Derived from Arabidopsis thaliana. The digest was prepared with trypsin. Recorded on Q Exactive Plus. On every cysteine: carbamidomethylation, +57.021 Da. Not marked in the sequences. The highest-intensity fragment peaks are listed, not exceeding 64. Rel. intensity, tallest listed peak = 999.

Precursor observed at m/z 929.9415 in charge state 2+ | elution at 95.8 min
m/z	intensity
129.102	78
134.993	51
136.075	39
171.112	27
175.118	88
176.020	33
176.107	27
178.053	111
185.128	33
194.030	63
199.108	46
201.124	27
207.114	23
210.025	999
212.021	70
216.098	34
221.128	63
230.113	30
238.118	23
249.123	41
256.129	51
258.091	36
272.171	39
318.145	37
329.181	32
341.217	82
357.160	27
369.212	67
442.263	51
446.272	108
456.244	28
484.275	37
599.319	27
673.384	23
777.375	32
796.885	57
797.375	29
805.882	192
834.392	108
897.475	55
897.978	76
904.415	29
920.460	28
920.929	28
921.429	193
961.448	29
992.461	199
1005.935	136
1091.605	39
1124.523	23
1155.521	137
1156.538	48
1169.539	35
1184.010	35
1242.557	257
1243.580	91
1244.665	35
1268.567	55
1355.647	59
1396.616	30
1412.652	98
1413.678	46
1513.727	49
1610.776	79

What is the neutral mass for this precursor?
The m/z less the proton mass (1.00728), all multiplied by 2, is 1857.868 Da.

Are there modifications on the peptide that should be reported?
No modifications to list.

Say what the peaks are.
175.12: y1 +R | 446.27: y4 +GTI | 777.38: y7 +SED | 834.39: y8 +G | 921.43: y9 +S | 992.46: y10 +A | 1155.52: y11 +Y | 1242.56: y12 +S | 1355.65: y13 +L | 1412.65: y14 +G | 1513.73: y15 +T | 1610.78: y16 +P | 805.88: y16(2+) | 249.12: b2 +FT | 1169.54: b12 | 796.89: y16-H2O(2+) | 797.38: y16-NH3(2+) | 599.32: b6-H2O | 920.46: b9-H2O | 221.13: a2 | 920.93: precursor-H2O(2+) | 171.11: int GL | 199.11: int TP | 201.12: int LS | 216.10: int ASG | 238.12: int PTG-H2O | 256.13: int PTG | 369.21: int PTGL | 456.24: int PTGLS | 136.08: imm. Y

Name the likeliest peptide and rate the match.
FTPTGLSYASGSEDGTIR
Confidence: 0.99